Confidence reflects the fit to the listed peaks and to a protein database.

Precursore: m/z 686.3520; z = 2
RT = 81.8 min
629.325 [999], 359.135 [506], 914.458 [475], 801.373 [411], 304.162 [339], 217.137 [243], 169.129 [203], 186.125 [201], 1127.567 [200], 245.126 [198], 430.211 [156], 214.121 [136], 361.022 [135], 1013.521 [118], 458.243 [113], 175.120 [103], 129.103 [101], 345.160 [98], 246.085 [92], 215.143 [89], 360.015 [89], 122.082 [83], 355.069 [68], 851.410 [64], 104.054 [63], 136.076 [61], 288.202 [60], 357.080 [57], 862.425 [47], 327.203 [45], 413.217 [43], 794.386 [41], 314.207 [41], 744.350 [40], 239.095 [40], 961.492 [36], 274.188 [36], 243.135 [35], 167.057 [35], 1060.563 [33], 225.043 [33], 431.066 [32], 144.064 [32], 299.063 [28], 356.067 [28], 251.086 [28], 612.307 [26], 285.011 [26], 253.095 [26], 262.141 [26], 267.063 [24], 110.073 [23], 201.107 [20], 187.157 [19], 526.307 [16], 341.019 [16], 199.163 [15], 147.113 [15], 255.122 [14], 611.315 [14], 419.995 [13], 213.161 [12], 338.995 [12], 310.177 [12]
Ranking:
  IMNVIGDPIDER (confidence 0.99)
Modifications: none
Formula: C58H98N16O20S
Calculated monoisotopic mass: 1370.6864 Da
Precursor error: +2.2 ppm
Explained intensity: 51%
Bond coverage: 8 of 11
Residues whose order the peaks leave open: I1-M2, P8-D10
Identified fragments: 104.054 -> immonium M, 175.120 -> y(1), 213.161 -> internal VI, 217.137 -> a(2), 304.162 -> y(2), 327.203 -> internal NVI, 345.160 -> internal MNV, 458.243 -> b(4), 611.315 -> b(6)-NH3, 629.325 -> y(5), 744.350 -> y(6), 801.373 -> y(7), 914.458 -> y(8), 1013.521 -> y(9), 1127.567 -> y(10)

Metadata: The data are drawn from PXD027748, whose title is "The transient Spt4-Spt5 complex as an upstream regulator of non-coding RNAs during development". Organism of origin: Paramecium tetraurelia. Sample conditions: material: whole-cell extract; time: beginning of sexual cycle (meiosis); medium: WGP medium, then starved; extract: anti-FLAG immunoprecipitate. The peptides come from proteins digested with trypsin. Spectrometer: Q Exactive.